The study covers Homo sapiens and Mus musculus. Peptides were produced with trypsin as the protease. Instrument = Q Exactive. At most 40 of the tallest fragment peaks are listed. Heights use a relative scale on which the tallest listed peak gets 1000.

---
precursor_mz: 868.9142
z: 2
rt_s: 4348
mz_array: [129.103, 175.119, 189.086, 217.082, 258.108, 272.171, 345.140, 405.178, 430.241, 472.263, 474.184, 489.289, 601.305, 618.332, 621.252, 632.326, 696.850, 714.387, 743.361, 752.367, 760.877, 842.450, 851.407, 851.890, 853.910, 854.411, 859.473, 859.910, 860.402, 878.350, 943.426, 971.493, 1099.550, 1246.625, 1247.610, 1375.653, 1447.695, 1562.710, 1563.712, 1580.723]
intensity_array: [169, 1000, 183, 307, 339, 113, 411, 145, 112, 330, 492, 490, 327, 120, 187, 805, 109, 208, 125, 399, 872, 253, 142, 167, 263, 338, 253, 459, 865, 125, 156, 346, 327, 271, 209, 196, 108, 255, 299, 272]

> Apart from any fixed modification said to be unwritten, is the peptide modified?
No, there is none to report.

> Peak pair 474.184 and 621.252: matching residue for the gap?
The gap comes to 147.068. The residue that fits is phenylalanine (F), residue mass 147.068.

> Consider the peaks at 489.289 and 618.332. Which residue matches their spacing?
The step is 129.043; glutamate (E) has residue mass 129.043 and matches it.

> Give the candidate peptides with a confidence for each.
- SEQEFQEQLESARR, 99%

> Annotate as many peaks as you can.
y1	175.119
a2	189.086
b2	217.082
internal EQ	258.108
b3	345.140
internal QEF	405.178
y7^2	430.241
y4-17	472.263
b4	474.184
y4	489.289
y5-17	601.305
y5	618.332
b5	621.252
y10^2	632.326
y11^2	696.850
y6-17	714.387
y12-17^2	752.367
y12^2	760.877
y7-17	842.450
y7	859.473
parent-18^2	859.910
parent-17^2	860.402
b7	878.350
y8-17	971.493
y9-17	1099.550
y10-17	1246.625
y11-17	1375.653
b13	1562.710
b13+i	1563.712

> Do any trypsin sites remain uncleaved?
The enzyme failed to cut after R13, giving a count of 1.

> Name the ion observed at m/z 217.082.
That peak, m/z 217.082, is b2: the first 2 residues (SE), charge 1+.

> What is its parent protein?
Methylcrotonoyl-CoA carboxylase subunit alpha, mitochondrial (MCCC1, Q96RQ3, Homo sapiens), residues 220 to 233.